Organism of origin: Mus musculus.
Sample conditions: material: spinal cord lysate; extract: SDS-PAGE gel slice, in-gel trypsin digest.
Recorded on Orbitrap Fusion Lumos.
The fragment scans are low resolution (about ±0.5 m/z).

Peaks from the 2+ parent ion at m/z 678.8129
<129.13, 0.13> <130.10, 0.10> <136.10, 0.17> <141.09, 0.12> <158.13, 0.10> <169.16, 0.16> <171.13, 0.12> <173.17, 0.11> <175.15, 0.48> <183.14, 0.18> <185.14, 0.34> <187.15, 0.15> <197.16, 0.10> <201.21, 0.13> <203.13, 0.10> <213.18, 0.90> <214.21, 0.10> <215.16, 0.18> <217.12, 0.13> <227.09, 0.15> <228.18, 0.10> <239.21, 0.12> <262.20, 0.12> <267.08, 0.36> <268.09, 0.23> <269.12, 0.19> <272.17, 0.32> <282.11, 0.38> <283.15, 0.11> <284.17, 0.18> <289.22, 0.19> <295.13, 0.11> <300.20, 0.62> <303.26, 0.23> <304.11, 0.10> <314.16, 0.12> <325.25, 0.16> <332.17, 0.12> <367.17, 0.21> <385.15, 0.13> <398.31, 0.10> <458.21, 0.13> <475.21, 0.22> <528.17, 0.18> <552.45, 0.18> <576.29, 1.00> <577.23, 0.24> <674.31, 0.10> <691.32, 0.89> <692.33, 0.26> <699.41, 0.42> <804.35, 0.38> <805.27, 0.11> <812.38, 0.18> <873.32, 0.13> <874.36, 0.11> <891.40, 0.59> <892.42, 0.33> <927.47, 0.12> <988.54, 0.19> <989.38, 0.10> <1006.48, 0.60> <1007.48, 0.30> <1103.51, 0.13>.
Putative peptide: (-17.03)-QAAPDSLDTWNR
Confidence in the match: near certain
Modifications: cyclisation to pyroglutamate on the N-terminus | Formula: C58H85N17O21 | Calculated monoisotopic mass: 1355.6106 Da | Matched intensity: 45% | Backbone bonds with an ion: 10 of 11 | Taxon: Mus musculus | Observed mass: 1355.611 Da | Residues the ladder does not order: Q1-A2
Assignments: 175.15 is y1; 289.22 is y2; 475.21 is y3; 576.29 is y4; 691.32 is y5; 804.35 is y6; 891.40 is y7; 1006.48 is y8; 1103.51 is y9; 552.45 is y9²⁺; 183.14 is b2; 158.13 is y1-NH3; 272.17 is y2-NH3; 458.21 is y3-NH3; 674.31 is y5-NH3; 577.23 is y4 isotope; 692.33 is y5 isotope; 805.27 is y6 isotope; 892.42 is y7 isotope; 1007.48 is y8 isotope